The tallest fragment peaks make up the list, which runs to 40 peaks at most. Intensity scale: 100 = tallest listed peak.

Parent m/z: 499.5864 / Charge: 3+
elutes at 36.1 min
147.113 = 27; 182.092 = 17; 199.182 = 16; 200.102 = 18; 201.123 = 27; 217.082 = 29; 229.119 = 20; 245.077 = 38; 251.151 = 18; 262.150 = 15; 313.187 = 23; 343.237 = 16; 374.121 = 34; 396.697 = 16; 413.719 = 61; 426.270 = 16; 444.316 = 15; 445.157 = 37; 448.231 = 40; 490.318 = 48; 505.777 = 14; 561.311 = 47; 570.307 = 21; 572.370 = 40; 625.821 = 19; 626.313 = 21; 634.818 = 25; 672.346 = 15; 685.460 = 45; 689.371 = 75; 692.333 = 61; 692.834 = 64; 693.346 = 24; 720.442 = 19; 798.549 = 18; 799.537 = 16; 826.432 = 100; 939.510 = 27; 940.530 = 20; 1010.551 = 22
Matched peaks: 262.150 is y2+ | 448.231 is y3+ | 561.311 is y4+ | 689.371 is y5+ | 826.432 is y6+ | 413.719 is y6++ | 939.510 is y7+ | 1010.551 is y8+ | 505.777 is y8++ | 570.307 is y9++ | 634.818 is y10++ | 692.333 is y11++ | 229.119 is b2+ | 672.346 is y5-NH3+ | 625.821 is y10-H2O++ | 626.313 is y10-NH3++ | 201.123 is a2+ | 217.082 is internal-DE-CO | 245.077 is internal-DE | 251.151 is internal-LH | 374.121 is internal-DEE | 445.157 is internal-DEEA | 692.834 is y11++ isotope
Top candidate: IDEEALHQIWSR - 99%
Elemental formula: C66H101N19O21
Monoisotopic mass: 1495.7419 Da
Precursor error: -3.0 ppm
Intensity explained: 68%
Backbone bonds with an ion: 10 of 11
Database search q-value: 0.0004
Species: Escherichia coli
Order not fixed by the main ion series: S11-R12

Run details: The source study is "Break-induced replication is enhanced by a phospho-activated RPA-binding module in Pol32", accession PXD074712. The study's record names Escherichia coli and Saccharomyces cerevisiae. The digestion used trypsin. MS/MS on Orbitrap Exploris 480, fragmentation by HCD.